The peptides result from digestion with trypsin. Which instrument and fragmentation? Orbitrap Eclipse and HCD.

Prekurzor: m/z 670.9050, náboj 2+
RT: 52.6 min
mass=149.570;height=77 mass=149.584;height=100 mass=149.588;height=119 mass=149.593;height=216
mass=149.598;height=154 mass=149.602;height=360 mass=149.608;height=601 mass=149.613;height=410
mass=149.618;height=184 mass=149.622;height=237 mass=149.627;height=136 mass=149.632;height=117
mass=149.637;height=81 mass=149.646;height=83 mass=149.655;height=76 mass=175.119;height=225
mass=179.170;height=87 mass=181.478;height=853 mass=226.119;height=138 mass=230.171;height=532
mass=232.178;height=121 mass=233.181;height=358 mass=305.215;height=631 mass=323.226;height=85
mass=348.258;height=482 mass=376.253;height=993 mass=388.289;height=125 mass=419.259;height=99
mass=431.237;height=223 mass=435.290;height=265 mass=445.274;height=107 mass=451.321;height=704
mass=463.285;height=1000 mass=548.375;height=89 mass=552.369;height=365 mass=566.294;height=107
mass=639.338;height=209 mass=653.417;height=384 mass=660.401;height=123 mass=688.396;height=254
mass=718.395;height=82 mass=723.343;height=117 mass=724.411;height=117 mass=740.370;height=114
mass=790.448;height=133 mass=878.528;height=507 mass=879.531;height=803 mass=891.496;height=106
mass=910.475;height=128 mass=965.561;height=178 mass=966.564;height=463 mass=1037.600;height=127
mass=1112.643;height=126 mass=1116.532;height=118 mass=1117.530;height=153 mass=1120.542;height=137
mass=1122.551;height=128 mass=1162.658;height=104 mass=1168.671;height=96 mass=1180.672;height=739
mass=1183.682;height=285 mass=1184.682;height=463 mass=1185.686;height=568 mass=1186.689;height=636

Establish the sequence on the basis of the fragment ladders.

Precursor m/z 670.9050 at 2+ works out to 1339.795 Da neutral mass.

y fragments, read from the C-terminus, starting with one water and one proton (19.018):
y1 451.321: +432.303 = K(+304.21)
y2 552.369: +101.048 = T
y3 653.417: +101.048 = T
y5 878.528: +225.111 = possibly P + Q (order not shown)
y6 965.561: +87.033 = S
End of the y ladder to MH+: 375.24 = A with the terminal +304.21

b series (read from the N-terminus; start 1.007, a proton):
b1 376.253: +375.246 = A with the terminal +304.21
b2 463.285: +87.032 = S
b4 688.396: +225.111 = possibly P + Q (order not shown)
What is left from the last b ion to MH+ less water: 634.40 = residues not identified by this step

Reading, N- to C-terminus: [+304.2071]-AS(225.111 Da)TTK[+304.2071] (unresolved stretches are given as masses).

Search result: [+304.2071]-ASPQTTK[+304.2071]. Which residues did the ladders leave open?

PQ accounts for the 225.111 gap (calc. 225.111).
Whole peptide: calculated 1339.796 Da, measured 1339.795.

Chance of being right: 98%
Peak assignments: 305.22 tag ion; 348.26 a1; 376.25 b1; 435.29 a2; 445.27 b2-H2O; 451.32 y1; 463.29 b2; 552.37 y2; 653.42 y3; 660.40 a4; 688.40 b4; 878.53 y5; 965.56 y6